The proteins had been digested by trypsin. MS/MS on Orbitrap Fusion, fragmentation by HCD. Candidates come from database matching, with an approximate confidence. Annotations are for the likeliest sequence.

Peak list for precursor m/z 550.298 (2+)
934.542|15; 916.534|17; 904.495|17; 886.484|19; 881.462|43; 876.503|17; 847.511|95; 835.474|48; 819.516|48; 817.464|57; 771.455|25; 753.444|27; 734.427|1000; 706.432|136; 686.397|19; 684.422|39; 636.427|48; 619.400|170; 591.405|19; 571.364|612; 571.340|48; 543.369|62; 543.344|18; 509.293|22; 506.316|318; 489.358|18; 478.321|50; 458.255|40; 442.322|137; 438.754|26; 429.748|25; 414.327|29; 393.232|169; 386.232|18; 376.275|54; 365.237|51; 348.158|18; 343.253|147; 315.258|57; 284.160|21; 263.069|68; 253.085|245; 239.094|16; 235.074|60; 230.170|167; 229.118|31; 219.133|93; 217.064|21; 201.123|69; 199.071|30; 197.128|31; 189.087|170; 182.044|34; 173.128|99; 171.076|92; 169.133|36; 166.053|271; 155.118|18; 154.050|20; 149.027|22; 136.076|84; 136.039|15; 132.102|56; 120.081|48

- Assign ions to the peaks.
  y1 132.102; immonium Y 136.076; y2-H2O 201.123; y2 219.133; tag ion 230.170; y3-H2O 348.158; a1 365.237; b1 393.232; a2 478.321; b2 506.316; a3 591.405; b3 619.400; a4 706.432; b4 734.427; b5-CH4SO 817.464; b5 881.462; b6-CH4SO 904.495

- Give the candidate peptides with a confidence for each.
  [TMT6plex]-YILDM[Oxidation]SI (high, 99%)